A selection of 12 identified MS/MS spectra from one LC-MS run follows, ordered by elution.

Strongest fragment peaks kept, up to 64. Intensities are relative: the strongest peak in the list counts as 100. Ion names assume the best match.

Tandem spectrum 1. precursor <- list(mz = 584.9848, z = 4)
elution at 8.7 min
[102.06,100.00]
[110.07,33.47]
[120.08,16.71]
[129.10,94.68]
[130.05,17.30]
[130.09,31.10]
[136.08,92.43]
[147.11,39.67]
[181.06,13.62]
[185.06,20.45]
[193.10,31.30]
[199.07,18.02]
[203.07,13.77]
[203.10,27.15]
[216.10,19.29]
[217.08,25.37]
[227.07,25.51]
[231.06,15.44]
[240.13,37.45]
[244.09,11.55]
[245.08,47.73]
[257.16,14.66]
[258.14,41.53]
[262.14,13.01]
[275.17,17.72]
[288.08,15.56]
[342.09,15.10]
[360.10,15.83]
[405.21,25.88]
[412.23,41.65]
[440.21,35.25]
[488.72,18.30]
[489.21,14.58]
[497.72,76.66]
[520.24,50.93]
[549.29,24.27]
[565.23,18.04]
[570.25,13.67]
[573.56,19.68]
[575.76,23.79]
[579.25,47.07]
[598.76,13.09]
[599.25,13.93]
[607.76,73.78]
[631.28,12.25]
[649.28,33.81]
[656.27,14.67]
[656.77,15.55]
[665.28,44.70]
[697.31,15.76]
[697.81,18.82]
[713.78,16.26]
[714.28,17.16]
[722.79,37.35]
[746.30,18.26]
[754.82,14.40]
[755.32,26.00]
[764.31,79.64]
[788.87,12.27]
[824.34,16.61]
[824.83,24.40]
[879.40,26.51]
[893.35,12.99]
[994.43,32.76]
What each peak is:
y1 +K	147.11
y2 +Q	275.17
y3 +H	412.23
y4 +H	549.29
y7 +SNE	879.40
y7(2+)	440.21
y8 +D	994.43
y8(2+)	497.72
y9(2+) +Y	579.25
y10(2+) +G	607.76
y11(2+) +D	665.28
y12(2+) +D	722.79
b2 +KE	258.14
b3 +F	405.21
b4 +D	520.24
b5 +E	649.28
b6 +D	764.31
b7 +E	893.35
y1-H2O	129.10
y1-NH3	130.09
y2-H2O	257.16
y8-H2O(2+)	488.72
y8-NH3(2+)	489.21
y9-H2O(2+)	570.25
y10-H2O(2+)	598.76
y10-NH3(2+)	599.25
y11-H2O(2+)	656.27
y12-H2O(2+)	713.78
y12-NH3(2+)	714.28
b2-H2O	240.13
b5-H2O	631.28
b6-H2O	746.30
internal DS-H2O	185.06
internal DS	203.07
internal NE-CO	216.10
internal DE-CO	217.08
internal DE-H2O	227.07
internal DD	231.06
internal NE	244.09
internal DE	245.08
internal DDG	288.08
internal DED-H2O	342.09
internal DED	360.10
immonium E	102.06
immonium H	110.07
immonium F	120.08
immonium Y	136.08
y11-H2O(2+)+i	656.77
First choice: KEFDEDEDDGYDSNEHHQK
Est. probability: 99%
Source protein: Inositol diphosphatase SIW14 (SIW14, P53965)
Protein's organism: Saccharomyces cerevisiae
Order not fixed by the main ion series: K1-E2, S13-E15

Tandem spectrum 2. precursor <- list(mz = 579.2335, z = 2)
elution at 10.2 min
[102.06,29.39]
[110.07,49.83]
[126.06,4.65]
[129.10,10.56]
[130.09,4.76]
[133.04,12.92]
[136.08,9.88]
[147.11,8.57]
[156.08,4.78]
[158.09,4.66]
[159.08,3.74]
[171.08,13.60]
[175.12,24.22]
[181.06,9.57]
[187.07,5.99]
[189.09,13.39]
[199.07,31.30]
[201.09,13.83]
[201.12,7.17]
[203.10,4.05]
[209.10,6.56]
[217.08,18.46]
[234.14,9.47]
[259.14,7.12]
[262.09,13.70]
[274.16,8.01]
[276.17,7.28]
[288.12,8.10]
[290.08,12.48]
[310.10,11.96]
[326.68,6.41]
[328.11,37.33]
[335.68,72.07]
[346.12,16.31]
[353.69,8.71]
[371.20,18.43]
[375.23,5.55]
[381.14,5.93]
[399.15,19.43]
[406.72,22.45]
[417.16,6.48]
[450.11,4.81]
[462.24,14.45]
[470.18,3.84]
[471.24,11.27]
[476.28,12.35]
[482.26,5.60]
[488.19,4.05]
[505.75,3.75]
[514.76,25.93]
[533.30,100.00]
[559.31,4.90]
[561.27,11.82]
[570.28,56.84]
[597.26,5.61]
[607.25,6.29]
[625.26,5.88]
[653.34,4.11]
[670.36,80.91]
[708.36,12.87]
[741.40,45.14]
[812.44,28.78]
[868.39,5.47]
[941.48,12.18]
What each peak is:
y1 +K	147.11
y2 +S	234.14
y4 +TF	482.26
y6 +PE	708.36
y7 +C(+57.02)	868.39
b2 +C(+57.02)E	290.08
b3 +C(+57.02)	450.11
y1-H2O	129.10
y1-NH3	130.09
a1	133.04
a2	262.09
immonium E	102.06
First choice: C(+57.02)EC(+57.02)PETFSK
Est. probability: 90%
Source protein: 2-dehydropantoate 2-reductase (PAN5, P38787)
Protein's organism: Saccharomyces cerevisiae
Order not fixed by the main ion series: C1-E2, P4-E5, T6-F7

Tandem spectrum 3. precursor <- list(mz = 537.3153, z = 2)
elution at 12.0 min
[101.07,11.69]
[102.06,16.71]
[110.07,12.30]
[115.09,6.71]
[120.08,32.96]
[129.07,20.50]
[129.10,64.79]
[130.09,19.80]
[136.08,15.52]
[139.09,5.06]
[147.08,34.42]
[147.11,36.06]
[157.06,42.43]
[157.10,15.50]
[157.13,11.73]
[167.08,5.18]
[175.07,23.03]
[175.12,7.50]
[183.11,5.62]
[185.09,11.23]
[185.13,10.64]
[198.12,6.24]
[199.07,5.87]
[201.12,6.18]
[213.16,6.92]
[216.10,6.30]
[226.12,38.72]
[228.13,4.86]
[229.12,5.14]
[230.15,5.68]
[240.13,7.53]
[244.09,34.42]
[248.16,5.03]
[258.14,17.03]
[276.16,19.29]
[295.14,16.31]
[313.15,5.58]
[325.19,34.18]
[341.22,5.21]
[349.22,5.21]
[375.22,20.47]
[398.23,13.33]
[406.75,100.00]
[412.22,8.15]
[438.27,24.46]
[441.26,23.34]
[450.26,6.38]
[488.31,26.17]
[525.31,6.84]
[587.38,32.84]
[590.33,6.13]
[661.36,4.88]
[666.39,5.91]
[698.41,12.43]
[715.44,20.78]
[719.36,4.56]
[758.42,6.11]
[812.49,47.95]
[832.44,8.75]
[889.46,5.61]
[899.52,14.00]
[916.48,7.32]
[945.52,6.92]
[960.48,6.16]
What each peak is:
y1 +K	147.11
y2 +T	248.16
y6	719.36
y7 +I	832.44
y8 +L	945.52
y1-H2O	129.10
y1-NH3	130.09
y2-H2O	230.15
immonium E	102.06
First choice: KLIDENLTK
Est. probability: 90%
Source protein: Glutamate decarboxylase (GAD1, Q04792)
Protein's organism: Saccharomyces cerevisiae
Order not fixed by the main ion series: D4-L7

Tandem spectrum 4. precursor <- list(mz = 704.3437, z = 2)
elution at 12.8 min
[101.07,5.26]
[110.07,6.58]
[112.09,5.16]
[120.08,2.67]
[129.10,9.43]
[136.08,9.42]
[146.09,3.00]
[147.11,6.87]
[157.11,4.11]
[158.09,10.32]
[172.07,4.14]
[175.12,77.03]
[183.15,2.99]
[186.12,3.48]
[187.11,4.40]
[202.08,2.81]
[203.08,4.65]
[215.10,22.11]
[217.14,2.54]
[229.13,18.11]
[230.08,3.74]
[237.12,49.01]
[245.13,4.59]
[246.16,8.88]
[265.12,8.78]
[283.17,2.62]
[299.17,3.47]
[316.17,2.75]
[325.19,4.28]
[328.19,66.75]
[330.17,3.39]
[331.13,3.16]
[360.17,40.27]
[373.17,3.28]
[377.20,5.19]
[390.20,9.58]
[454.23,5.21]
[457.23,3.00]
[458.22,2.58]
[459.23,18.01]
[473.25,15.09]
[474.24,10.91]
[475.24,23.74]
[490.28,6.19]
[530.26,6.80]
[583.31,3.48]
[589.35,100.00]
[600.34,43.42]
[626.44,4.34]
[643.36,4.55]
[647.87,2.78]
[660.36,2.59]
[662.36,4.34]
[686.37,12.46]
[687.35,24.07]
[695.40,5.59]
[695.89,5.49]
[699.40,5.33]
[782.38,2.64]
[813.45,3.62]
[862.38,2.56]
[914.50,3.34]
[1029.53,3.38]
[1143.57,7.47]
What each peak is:
y1 +K	147.11
y3 +NE	390.20
y5 +PI	600.34
y6 +V	699.40
y7 +N	813.45
y8 +T	914.50
y9 +D	1029.53
y10 +N	1143.57
b2 +TY	265.12
y1-H2O	129.10
y3-NH3	373.17
y5-NH3	583.31
a2	237.12
internal PIN	325.19
internal NDT	331.13
internal PINE	454.23
immonium Y	136.08
First choice: TYNDTNVPINEK
Est. probability: 99%
Source protein: Glutamate--cysteine ligase (GSH1, P32477)
Protein's organism: Saccharomyces cerevisiae
Order not fixed by the main ion series: T1-Y2, P8-I9, N10-E11

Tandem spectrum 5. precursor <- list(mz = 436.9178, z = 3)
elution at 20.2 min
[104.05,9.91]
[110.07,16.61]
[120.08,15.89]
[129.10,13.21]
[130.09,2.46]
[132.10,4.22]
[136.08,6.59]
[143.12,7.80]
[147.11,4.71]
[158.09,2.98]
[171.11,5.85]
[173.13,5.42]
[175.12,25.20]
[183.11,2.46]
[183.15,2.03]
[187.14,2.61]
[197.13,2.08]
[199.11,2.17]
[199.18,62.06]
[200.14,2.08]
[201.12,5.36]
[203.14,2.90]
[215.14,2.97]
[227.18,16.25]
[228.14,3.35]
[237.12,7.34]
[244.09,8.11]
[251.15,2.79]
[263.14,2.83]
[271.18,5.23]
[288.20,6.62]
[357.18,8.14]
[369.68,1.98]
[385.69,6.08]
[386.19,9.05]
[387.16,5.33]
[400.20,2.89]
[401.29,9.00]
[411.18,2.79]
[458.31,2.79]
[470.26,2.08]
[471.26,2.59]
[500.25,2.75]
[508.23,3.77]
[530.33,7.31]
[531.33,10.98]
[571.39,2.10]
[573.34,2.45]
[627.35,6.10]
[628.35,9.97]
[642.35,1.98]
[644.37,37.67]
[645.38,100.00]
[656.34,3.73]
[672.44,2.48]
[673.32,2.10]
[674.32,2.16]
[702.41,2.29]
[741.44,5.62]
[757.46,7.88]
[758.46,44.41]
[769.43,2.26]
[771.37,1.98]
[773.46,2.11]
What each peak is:
y1 +R	175.12
y4 +LLG	458.31
y5 +L	571.39
y6 +T	672.44
b3 +RDD	387.16
b4 +I	500.25
b6(2+) +HT	369.68
y1-NH3	158.09
immonium H	110.07
First choice: RDDIHTLLLGR
Est. probability: 90%
Source protein: U2 small nuclear ribonucleoprotein A' (LEA1, Q08963)
Protein's organism: Saccharomyces cerevisiae
Order not fixed by the main ion series: R1-D3, L8-G10

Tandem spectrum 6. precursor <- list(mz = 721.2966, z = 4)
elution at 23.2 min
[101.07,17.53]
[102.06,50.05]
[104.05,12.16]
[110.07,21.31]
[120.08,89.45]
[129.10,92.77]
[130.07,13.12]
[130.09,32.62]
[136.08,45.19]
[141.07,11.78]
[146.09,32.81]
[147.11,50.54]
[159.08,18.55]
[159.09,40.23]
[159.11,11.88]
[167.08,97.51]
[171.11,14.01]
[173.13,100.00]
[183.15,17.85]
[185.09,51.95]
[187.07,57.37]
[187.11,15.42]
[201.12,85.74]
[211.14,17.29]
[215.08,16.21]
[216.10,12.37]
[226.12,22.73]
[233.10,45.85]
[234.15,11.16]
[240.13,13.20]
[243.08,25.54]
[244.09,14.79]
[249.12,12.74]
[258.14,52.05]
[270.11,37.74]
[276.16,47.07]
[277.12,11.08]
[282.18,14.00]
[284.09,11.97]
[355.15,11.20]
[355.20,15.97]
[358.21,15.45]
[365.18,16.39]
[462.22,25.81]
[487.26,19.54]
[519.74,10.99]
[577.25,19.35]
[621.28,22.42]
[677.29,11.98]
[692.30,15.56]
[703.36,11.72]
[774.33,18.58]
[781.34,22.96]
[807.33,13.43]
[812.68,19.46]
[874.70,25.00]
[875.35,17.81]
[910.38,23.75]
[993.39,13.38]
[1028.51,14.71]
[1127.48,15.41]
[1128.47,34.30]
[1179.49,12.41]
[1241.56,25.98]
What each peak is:
y1 +K	147.11
y2 +E	276.16
y4 +AD	462.22
y5 +D	577.25
y7 +GF	781.34
y8 +E	910.38
y9(2+) +K	519.74
y12(2+) +EAD	677.29
y19(3+)	774.33
y20(3+) +D	812.68
y22(3+) +GE	874.70
y1-H2O	129.10
y1-NH3	130.09
y2-H2O	258.14
b2-H2O	243.08
a1	102.06
a2	233.10
immonium Q	101.07
immonium M	104.05
immonium F	120.08
immonium Y	136.08
First choice: EMGEDYREQDFEEADKEGFDADEK
Est. probability: 90%
Source protein: Large subunit GTPase 1 (LSG1, P53145)
Protein's organism: Saccharomyces cerevisiae
Order not fixed by the main ion series: E1-M2, G3-E4, Y6-E12, E13-D15, G18-F19, A21-D22

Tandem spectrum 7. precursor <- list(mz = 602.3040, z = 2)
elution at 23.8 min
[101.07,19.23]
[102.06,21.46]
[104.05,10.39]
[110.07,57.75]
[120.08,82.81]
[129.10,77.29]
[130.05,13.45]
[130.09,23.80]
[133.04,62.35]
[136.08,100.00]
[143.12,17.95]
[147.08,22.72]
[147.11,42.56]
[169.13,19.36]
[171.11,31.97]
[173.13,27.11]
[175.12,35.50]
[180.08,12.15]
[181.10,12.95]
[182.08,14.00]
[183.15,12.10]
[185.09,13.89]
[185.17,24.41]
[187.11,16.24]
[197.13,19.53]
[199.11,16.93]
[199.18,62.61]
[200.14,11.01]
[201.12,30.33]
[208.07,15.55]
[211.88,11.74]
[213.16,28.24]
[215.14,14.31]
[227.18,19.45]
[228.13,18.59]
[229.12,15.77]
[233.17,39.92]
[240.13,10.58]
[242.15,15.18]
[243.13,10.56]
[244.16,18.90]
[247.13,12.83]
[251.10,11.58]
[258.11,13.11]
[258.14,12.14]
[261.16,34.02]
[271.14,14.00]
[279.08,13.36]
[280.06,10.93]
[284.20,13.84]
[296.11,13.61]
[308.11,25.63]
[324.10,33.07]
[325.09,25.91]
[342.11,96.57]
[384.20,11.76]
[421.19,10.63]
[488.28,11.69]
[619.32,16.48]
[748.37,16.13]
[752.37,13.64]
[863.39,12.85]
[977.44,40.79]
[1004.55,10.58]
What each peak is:
y1 +R	175.12
y4 +ALE	488.28
y5 +M	619.32
y6 +E	748.37
y7 +D	863.39
y8 +N	977.44
b2 +LL	227.18
a2	199.18
immonium E	102.06
immonium M	104.05
First choice: LLNDEMALER
Est. probability: 90%
Source protein: Spindle assembly checkpoint component MAD1 (MAD1, P40957)
Protein's organism: Saccharomyces cerevisiae
Order not fixed by the main ion series: A7-E9

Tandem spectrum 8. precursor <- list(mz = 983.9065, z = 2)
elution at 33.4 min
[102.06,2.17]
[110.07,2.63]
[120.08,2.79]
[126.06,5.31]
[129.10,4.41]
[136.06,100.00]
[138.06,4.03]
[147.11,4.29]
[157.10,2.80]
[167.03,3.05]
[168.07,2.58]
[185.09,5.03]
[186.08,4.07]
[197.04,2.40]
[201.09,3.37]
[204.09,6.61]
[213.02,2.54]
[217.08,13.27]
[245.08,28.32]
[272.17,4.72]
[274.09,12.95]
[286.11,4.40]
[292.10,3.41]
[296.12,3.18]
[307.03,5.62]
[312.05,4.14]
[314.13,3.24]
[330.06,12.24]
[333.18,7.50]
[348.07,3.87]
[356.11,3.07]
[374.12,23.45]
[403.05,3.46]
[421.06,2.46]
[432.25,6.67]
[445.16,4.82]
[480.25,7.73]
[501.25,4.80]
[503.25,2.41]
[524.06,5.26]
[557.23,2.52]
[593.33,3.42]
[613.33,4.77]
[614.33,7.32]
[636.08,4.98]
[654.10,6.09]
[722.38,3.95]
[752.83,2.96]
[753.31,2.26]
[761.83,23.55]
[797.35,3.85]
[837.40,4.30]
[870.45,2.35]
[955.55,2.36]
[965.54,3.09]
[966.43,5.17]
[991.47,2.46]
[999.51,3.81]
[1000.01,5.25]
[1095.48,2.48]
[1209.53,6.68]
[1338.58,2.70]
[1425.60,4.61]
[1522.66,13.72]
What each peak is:
y1 +K	147.11
y3 +GE	333.18
y4 +F	480.25
y5 +L	593.33
y6 +E	722.38
y7 +D	837.40
y8 +E	966.43
y9 +E	1095.48
y10 +N	1209.53
y11 +E	1338.58
y12 +S	1425.60
y13 +P	1522.66
y13(2+)	761.83
y14(2+) +A	797.35
b2 +DE	245.08
b3 +E	374.12
b4 +A	445.16
y1-H2O	129.10
y13-H2O(2+)	752.83
y13-NH3(2+)	753.31
b3-H2O	356.11
a2	217.08
internal PSE-H2O	296.12
internal PSE	314.13
immonium E	102.06
immonium F	120.08
First choice: DEEAPSENEEDELFGEK
Est. probability: 99%
Source protein: Transcription initiation factor IIF subunit alpha (TFG1, P41895)
Protein's organism: Saccharomyces cerevisiae
Order not fixed by the main ion series: D1-E2, G15-E16

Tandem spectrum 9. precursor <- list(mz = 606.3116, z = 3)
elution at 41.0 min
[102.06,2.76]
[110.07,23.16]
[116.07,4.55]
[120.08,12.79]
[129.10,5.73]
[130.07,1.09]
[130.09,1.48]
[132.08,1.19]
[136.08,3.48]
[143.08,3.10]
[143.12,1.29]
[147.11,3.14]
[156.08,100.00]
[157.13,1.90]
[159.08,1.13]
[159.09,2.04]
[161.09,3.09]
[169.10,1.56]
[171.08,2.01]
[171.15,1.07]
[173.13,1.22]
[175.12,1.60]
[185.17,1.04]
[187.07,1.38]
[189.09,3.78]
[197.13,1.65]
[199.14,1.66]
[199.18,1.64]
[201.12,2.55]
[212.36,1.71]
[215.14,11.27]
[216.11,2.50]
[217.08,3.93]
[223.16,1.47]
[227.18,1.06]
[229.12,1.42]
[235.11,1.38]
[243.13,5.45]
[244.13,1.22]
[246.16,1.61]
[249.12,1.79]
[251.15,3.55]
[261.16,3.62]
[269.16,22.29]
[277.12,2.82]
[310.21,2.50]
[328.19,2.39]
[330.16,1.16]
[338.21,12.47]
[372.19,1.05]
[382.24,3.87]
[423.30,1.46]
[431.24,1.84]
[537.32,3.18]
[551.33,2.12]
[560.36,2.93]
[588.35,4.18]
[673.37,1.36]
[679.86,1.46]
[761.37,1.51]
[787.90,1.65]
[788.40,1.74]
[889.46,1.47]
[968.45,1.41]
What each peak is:
y1 +K	147.11
y2 +N	261.16
y6	761.37
y7 +K	889.46
y11(2+)	679.86
y13(2+) +SE	787.90
b2 +LE	243.13
b3 +S	330.16
y1-H2O	129.10
y1-NH3	130.09
y2-NH3	244.13
y3-H2O	372.19
a2	215.14
immonium E	102.06
y13(2+)+i	788.40
First choice: LESEIENLKEELENK
Est. probability: 90%
Source protein: Protein MLP1 (MLP1, Q02455)
Protein's organism: Saccharomyces cerevisiae
Order not fixed by the main ion series: L1-E2, I5-L8, E10-E13

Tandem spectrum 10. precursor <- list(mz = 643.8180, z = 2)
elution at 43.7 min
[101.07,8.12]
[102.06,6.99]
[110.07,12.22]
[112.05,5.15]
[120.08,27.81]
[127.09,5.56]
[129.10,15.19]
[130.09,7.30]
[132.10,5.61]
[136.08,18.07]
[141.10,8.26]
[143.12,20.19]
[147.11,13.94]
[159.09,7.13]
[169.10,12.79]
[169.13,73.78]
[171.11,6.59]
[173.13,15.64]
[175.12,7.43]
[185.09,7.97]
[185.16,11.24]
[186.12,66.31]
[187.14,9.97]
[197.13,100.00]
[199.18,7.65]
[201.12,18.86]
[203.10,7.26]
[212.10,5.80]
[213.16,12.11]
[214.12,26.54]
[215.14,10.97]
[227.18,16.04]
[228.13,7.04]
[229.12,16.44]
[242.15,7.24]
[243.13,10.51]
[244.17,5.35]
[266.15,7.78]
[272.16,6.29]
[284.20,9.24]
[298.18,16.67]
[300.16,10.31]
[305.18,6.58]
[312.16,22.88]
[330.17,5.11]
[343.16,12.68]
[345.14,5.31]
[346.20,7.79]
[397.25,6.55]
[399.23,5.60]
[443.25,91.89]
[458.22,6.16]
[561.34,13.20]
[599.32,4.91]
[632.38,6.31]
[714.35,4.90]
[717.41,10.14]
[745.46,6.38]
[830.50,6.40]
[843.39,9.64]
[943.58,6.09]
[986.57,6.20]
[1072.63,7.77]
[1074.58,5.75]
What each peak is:
y1 +K	147.11
y3 +GT	305.18
y5 +FF	599.32
y6 +D	714.35
y7 +E	843.39
y1-H2O	129.10
y1-NH3	130.09
b2-H2O	212.10
a1	101.07
immonium E	102.06
immonium F	120.08
First choice: QTTIEDFFGTK
Est. probability: 90%
Source protein: Uracil-DNA glycosylase (UNG1, P12887)
Protein's organism: Saccharomyces cerevisiae
Order not fixed by the main ion series: Q1-I4, G9-T10

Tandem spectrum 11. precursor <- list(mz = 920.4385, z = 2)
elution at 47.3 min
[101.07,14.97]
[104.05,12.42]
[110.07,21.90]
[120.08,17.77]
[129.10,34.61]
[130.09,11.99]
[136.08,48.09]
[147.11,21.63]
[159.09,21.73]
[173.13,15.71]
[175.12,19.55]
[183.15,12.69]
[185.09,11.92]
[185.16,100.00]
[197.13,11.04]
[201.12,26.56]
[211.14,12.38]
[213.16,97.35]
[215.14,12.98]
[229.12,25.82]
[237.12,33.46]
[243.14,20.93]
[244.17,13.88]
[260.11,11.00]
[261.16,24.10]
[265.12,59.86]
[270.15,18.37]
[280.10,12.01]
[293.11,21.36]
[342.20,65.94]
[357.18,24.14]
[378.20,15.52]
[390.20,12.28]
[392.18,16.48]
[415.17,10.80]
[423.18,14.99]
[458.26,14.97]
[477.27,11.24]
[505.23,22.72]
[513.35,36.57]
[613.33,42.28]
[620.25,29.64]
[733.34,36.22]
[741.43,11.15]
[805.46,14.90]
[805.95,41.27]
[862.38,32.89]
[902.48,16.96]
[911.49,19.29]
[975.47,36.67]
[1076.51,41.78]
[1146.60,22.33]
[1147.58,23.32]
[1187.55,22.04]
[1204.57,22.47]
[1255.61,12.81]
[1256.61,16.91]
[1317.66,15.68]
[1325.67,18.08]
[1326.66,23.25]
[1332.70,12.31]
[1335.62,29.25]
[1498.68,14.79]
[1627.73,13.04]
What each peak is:
y1 +K	147.11
y2 +N	261.16
y3 +E	390.20
y4 +D	505.23
y5 +D	620.25
y6 +L	733.34
y7 +E	862.38
y8 +L	975.47
y9 +T	1076.51
y10 +Q	1204.57
y11 +M	1335.62
y12 +Y	1498.68
y13 +E	1627.73
b2 +IV	213.16
b3 +E	342.20
y1-H2O	129.10
y1-NH3	130.09
y7-NH3(2+)	423.18
y10-NH3	1187.55
a2	185.16
internal TL-H2O	197.13
internal VE-CO	201.12
internal TL	215.14
internal VE	229.12
internal LE	243.14
internal MQ	260.11
internal EY-CO	265.12
internal EY	293.11
internal VEY	392.18
immonium Q	101.07
immonium M	104.05
immonium Y	136.08
First choice: IVEYMQTLELDDENK
Est. probability: 99%
Source protein: Glutamate 5-kinase (PRO1, P32264)
Protein's organism: Saccharomyces cerevisiae
Order not fixed by the main ion series: I1-V2

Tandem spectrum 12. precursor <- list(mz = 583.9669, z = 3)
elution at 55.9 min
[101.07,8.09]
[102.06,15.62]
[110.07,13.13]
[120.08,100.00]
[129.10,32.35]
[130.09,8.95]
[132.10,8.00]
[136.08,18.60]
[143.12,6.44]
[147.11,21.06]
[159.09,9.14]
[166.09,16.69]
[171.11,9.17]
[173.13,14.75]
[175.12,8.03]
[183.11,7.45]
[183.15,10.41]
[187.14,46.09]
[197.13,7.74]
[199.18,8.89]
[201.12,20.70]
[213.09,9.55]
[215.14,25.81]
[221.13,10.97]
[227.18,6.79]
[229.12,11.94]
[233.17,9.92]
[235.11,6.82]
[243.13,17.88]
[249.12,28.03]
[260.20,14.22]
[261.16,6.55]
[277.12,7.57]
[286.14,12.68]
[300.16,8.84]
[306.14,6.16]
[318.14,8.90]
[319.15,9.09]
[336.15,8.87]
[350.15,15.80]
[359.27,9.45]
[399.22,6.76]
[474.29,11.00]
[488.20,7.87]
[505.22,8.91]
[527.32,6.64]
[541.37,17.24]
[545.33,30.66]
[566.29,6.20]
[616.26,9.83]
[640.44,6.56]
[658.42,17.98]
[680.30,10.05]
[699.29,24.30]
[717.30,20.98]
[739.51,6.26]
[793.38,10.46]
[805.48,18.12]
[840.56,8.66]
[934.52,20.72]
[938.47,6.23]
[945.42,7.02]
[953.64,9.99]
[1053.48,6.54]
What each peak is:
y1 +K	147.11
y2 +L	260.20
y3 +V	359.27
y4 +D	474.29
y5 +A	545.33
y6 +L	658.42
y7 +F	805.48
y8 +E	934.52
b4	488.20
b5 +Q	616.26
b6 +T	717.30
b8 +VE	945.42
y1-H2O	129.10
y1-NH3	130.09
y5-H2O	527.32
b6-H2O	699.29
b6-H2O(2+)	350.15
internal ADV	286.14
internal LAD	300.16
internal LADV	399.22
immonium Q	101.07
immonium E	102.06
immonium F	120.08
First choice: KEDDQTVEFLADVLK
Est. probability: 99%
Source protein: Serine/threonine-protein kinase RIM11/MSD1 (RIM11, P38615)
Protein's organism: Saccharomyces cerevisiae
Order not fixed by the main ion series: K1-D4
Probable co-eluting peptide: TILTVVPALIK (2+, m/z 584.39): b2 215.14, y5 541.37, y6 640.44, y7 739.51, y8 840.56, y9 953.64

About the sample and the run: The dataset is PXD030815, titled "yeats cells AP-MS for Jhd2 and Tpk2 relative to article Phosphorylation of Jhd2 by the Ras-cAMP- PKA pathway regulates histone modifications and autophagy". Taxonomy: Saccharomyces cerevisiae. Conditions of this sample: material: affinity-purified protein complexes from cell lysate; medium: YPD rich medium; time: grown to OD600 1.0; extract: anti-FLAG or IgG bead affinity purification, on-bead trypsin digest. Cleaved with trypsin. Fragmentation by HCD; spectra measured on Q Exactive HF.